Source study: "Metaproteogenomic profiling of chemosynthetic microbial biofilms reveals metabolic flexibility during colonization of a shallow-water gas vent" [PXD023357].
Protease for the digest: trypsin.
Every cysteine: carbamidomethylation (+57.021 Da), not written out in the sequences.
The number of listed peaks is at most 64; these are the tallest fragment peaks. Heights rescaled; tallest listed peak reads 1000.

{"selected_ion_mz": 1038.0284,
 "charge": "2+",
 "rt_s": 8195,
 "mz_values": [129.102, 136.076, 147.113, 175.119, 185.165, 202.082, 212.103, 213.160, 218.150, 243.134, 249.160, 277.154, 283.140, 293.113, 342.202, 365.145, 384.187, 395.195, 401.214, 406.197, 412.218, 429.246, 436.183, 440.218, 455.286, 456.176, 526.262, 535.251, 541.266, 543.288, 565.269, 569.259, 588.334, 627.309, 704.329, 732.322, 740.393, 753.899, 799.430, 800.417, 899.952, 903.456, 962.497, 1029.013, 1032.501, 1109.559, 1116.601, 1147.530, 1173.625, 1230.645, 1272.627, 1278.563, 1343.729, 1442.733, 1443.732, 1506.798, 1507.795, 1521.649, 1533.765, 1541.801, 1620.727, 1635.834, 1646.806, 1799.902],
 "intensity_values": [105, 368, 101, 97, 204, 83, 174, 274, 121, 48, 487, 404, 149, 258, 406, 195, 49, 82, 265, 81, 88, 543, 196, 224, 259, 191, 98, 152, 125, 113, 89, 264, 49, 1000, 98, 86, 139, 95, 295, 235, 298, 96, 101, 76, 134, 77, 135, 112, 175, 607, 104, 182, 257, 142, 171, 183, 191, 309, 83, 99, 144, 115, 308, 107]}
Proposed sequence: YIYEYLGGPIEVINPNAK with a sodium ion in place of a proton (+21.982 Da) (unlocalised), very likely
Precursor neutral mass: 2074.042 Da
Peak identities:
mz,ion
147.113,y(1) +K
218.150,y(2) +A
429.246,y(4) +PN
543.288,y(5) +N
1116.601,y(10)
1173.625,y(11) +G
1230.645,y(12) +G
1343.729,y(13) +L
1506.798,y(14) +Y
753.899,y(14)²⁺
1635.834,y(15) +E
899.952,y(16)²⁺ +Y
277.154,b(2) +YI
440.218,b(3) +Y
569.259,b(4) +E
732.322,b(5) +Y
1646.806,b(14)
129.102,y(1)-H2O
526.262,y(5)-NH3
249.160,a(2)
412.218,a(3)
541.266,a(4)
704.329,a(5)
1029.013,precursor-H2O²⁺
185.165,internal VI-CO
212.103,internal NP
213.160,internal VI
283.140,internal PNA
293.113,internal YE
406.197,internal IYE
456.176,internal YEY
136.076,Y immonium
1507.795,y(14) iso1